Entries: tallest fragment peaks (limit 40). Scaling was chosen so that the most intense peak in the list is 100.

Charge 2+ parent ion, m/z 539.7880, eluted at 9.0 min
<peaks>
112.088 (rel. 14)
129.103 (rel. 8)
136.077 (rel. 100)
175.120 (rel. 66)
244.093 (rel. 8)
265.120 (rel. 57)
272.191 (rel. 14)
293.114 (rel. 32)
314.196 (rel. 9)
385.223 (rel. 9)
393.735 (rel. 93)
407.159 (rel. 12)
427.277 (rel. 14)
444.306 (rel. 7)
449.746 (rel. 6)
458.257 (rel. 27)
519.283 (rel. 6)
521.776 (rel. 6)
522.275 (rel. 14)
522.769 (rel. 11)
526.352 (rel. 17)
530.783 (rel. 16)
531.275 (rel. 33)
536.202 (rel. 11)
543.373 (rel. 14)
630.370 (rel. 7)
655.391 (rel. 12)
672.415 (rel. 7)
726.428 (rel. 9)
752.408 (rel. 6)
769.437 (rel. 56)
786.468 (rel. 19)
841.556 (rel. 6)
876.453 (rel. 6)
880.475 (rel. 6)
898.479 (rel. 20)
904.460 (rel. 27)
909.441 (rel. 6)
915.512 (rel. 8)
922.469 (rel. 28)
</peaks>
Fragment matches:
175.120: y1 +R
444.306: y3 +IR
543.373: y4 +V
272.191: y4++
672.415: y5 +E
786.468: y6 +N
393.735: y6++
915.512: y7 +E
458.257: y7++
293.114: b2 +YE
407.159: b3 +N
536.202: b4 +E
904.460: b7 +VIR
314.196: y2-NH3
427.277: y3-NH3
526.352: y4-NH3
655.391: y5-NH3
769.437: y6-NH3
385.223: y6-NH3++
898.479: y7-NH3
449.746: y7-NH3++
265.120: a2
530.783: p-H2O++
531.275: p-NH3++
244.093: int(EN)
112.088: R-NH3 immonium
136.077: Y immonium
Peptide: YENEVIRR (confidence 99%)
Elemental formula: C46H75N15O15 | Theoretical neutral mass: 1077.5567 Da | Precursor mass error: +4.4 ppm | Intensity explained: 86% | Backbone bonds with an ion: 6 of 7 | Protein: Large ribosomal subunit protein uL6 (rplF, A0A4P6HSQ8) | Residues: 163-170 | Measured neutral mass: 1077.561 Da | Stretches of unproven order: I6-R7

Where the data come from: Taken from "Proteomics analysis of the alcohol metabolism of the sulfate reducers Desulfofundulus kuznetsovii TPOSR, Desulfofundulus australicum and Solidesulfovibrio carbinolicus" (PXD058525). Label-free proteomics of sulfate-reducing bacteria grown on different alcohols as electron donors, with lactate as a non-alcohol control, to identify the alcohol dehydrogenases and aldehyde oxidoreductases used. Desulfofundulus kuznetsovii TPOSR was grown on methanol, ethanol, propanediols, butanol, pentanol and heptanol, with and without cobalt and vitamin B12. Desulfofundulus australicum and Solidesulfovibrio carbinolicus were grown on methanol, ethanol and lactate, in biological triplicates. Sample details: material: cells; genotype: wild type; treatment: electron donor: ethanol; dose: 20 mM; medium: sulfate basal medium with cobalt and vitamin B12; time: mid-exponential phase. For digestion, trypsin was used. The fragmentation method was HCD, and the measurements were made on Orbitrap Exploris 480.